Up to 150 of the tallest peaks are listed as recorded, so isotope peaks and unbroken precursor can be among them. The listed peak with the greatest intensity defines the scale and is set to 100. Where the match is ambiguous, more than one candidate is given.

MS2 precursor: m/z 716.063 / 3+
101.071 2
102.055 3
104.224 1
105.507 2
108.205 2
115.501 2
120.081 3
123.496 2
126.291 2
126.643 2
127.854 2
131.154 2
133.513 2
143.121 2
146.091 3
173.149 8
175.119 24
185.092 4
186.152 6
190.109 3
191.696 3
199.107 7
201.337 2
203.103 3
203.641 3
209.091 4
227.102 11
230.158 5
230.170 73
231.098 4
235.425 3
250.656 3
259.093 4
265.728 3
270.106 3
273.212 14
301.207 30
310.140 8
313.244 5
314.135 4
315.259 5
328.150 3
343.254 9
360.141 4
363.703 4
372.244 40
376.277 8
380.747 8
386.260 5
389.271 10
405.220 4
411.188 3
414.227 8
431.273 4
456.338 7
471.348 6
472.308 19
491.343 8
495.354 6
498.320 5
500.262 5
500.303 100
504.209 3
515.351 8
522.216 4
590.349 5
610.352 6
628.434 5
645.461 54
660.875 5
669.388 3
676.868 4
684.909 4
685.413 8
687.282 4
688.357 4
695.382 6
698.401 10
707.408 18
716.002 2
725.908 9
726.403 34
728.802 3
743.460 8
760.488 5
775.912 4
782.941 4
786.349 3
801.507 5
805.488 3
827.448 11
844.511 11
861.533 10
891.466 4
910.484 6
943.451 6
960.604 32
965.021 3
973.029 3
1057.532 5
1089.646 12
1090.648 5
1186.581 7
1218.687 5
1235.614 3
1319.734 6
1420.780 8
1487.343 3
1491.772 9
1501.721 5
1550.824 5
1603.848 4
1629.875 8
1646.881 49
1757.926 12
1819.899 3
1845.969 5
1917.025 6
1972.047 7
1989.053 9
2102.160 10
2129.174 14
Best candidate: [TMT6plex]-AAQPETTEEVTDLK[TMT6plex]R
Reliability: 0.99
Mods: a TMT 6/10/11-plex tag on the N-terminus and a TMT 6/10/11-plex tag on K14
Monoisotopic mass: 2145.1683 Da
Explained intensity: 66%
Backbone bonds with an ion: 12 of 14
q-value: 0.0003
Source protein: Shootin-1 (SHTN1, A0A8C0TV22)
Protein positions: 393-407
Taxon: Canis lupus
Observed mass: 2145.167 Da
Residues whose order the peaks leave open: P4-E5, L13-K14
What each peak is: 101.071 is imm(Q), 102.055 is imm(E), 175.119 is y1, 185.092 is int. TT-H2O, 199.107 is int. PE-CO, 203.103 is int. TT, 209.091 is int. PE-H2O, 227.102 is int. PE, 230.170 is intact tag, 231.098 is int. ET, 259.093 is int. EE, 273.212 is a1, 301.207 is b1, 310.140 is int. PET-H2O, 328.150 is int. PET, 360.141 is int. TEE, 372.244 is b2, 380.747 is y4²⁺, 431.273 is y5²⁺, 471.348 is int. LK[TMT6plex], 472.308 is a3, 500.303 is b3, 515.351 is y2-NH3, 628.434 is y3-NH3, 645.461 is y3, 687.282 is int. PETTEE, 698.401 is a5, 726.403 is b5, 743.460 is y4-NH3, 760.488 is y4, 827.448 is b6, 844.511 is y5-NH3, 861.533 is y5, 910.484 is b7-H2O, 960.604 is y6, 1057.532 is b8, 1089.646 is y7, 1090.648 is y7 isotope, 1186.581 is b9, 1218.687 is y8, 1319.734 is y9, 1420.780 is y10, 1501.721 is b12, 1646.881 is y12, 1757.926 is y13-NH3, 1845.969 is y14, 1972.047 is b14

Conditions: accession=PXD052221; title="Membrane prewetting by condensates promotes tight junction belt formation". The sample originates from Canis lupus familiaris. Sample details: strain: MDCK-II. Digested with trypsin. The experiment used Orbitrap Fusion Lumos as its mass spectrometer.